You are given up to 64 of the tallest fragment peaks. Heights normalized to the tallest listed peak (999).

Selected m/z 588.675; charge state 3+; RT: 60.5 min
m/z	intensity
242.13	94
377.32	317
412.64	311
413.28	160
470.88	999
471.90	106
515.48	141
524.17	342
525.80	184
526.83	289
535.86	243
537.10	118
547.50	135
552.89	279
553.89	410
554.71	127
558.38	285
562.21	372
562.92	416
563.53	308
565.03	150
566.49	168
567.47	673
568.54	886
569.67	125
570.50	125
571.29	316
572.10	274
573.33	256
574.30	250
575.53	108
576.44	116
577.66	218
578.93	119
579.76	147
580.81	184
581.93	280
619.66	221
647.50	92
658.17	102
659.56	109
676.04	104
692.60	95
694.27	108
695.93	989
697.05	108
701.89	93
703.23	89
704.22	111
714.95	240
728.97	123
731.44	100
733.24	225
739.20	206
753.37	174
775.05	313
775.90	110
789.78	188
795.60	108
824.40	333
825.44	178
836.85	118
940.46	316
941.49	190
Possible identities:
1) (cam)-RALIAGGGAPEIELALR 85%
Intensity explained: 23%; Bond coverage: 5 of 16; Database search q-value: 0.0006; Order taken from the database: R1-G6, P10-L14, A15-L16
Explained peaks: 377.32 -> b8^2; 412.64 -> b9^2; 470.88 -> y8^2; 525.80 -> b11^2 or y10-H2O^2; 563.53 -> y11^2; 703.23 -> b14^2; 753.37 -> b8; 795.60 -> b16^2; 824.40 -> b9; 825.44 -> b9 M+1; 940.46 -> y8; 941.49 -> y8 M+1

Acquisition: Digestion of the proteins employed trypsin. Frag. method: CID. MS2 resolution: low (0.5 m/z tolerance).